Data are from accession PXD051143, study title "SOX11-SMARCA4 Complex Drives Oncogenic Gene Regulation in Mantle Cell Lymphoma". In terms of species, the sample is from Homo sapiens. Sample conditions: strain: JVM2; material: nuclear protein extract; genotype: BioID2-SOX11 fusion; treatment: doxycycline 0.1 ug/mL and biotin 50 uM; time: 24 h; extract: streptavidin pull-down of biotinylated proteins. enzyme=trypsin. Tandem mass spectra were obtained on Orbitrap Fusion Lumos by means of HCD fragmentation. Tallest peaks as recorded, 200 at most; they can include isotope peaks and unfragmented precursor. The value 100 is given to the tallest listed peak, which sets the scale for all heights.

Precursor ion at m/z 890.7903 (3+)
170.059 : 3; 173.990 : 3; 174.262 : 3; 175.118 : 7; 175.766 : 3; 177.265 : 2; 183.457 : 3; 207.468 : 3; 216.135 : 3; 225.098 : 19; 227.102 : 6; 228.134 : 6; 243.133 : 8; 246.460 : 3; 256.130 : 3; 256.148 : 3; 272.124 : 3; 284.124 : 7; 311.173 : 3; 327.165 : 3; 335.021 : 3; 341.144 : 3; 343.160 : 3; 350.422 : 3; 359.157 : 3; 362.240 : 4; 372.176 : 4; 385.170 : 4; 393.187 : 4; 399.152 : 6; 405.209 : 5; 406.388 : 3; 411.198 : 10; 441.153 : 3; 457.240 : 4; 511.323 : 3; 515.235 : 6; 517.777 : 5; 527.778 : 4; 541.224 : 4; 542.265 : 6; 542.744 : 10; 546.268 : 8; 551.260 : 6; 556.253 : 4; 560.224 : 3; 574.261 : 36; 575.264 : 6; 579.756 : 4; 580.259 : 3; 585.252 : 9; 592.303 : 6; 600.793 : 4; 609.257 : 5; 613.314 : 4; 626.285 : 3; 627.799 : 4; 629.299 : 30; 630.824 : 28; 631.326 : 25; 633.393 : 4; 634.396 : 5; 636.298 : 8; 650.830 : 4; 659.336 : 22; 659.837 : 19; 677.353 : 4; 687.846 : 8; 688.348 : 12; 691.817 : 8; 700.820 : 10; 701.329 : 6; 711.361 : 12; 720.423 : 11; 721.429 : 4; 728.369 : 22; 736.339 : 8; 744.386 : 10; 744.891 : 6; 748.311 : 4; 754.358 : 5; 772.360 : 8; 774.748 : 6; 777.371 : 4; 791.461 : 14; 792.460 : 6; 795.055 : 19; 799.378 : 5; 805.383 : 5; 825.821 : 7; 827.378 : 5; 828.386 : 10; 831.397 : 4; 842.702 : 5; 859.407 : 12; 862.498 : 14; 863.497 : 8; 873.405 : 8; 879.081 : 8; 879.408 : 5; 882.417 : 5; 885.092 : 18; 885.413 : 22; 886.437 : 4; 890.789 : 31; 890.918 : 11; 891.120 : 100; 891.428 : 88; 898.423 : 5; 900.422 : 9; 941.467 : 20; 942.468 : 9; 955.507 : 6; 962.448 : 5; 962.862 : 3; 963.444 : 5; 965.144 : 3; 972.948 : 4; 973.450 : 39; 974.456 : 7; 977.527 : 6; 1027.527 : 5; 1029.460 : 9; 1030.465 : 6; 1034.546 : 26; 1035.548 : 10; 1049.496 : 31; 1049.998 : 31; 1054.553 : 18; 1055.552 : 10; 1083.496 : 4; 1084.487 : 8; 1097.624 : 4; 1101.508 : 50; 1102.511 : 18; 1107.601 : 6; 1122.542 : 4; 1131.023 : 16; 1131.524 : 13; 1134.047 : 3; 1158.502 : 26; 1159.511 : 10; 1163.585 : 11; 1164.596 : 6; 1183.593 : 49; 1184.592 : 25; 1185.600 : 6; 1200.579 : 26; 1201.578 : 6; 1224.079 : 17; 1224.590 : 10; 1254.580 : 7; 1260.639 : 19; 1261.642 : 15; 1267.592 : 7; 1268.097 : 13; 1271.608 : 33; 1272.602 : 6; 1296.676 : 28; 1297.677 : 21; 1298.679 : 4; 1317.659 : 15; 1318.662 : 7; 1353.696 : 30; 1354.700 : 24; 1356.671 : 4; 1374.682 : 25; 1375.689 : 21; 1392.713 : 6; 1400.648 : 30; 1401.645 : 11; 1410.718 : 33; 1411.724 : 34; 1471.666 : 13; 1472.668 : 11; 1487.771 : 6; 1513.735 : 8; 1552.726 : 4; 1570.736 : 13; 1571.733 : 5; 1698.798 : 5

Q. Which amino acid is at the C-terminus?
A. K, that is, lysine.

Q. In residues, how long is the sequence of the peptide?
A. Length: 27 residues.

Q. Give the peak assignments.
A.
ion	m/z
y3	362.240
y6	633.393
y7	720.423
y8	791.461
y9	862.498
y10	977.527
y11	1034.546
y11 2+	517.777
y12	1163.585
y13	1260.639
y13 2+	630.824
y14	1317.659
y14 2+	659.336
y15	1374.682
y15 2+	687.846
y16	1487.771
y16 2+	744.386
b3	272.124
b4	343.160
b8	828.386
b9	941.467
b10	1054.553
b10 2+	527.778
b11	1183.593
b11 2+	592.303
b12	1296.676
b13	1353.696
b13 2+	677.353
b14	1410.718
y15-H2O	1356.671
b14-H2O	1392.713
precursor 3+	890.789
internal LGG	228.134
internal GPE	284.124
internal GGPE	341.144
internal PEGD	399.152
internal PEGDAA	541.224
y13 2+ 13C	631.326
y14 2+ 13C	659.837
y15 2+ 13C	688.348
y7 13C	721.429
y16 2+ 13C	744.891
y8 13C	792.460
y9 13C	863.497
b9 13C	942.468
y11 13C	1035.548
b10 13C	1055.552
y12 13C	1164.596
b11 13C	1184.592
b11 13C2	1185.600
y13 13C	1261.642
b12 13C	1297.677
b12 13C2	1298.679
y14 13C	1318.662
b13 13C	1354.700
y15 13C	1375.689
b14 13C	1411.724

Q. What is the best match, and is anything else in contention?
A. [Acetyl]-ATGADVRDILELGGPEGDAASGTISKK
Confidence: near certain
Next best: none
Looks chimeric with: HSSVYPTQEELEAVQNMVSHTER (3+), giving y1 175.118, b2 225.098, y3 405.209, b4 411.198, y4 542.265, b5 574.261, y5 629.299, y6 728.369, b7 772.360, y7 859.407, b8 900.422, y8 973.450, b9 1029.460, y9 1101.508, b10 1158.502, y10 1200.579, y11 1271.608, y12 1400.648, b13 1471.666, y13 1513.735, b14 1570.736, b15 1698.798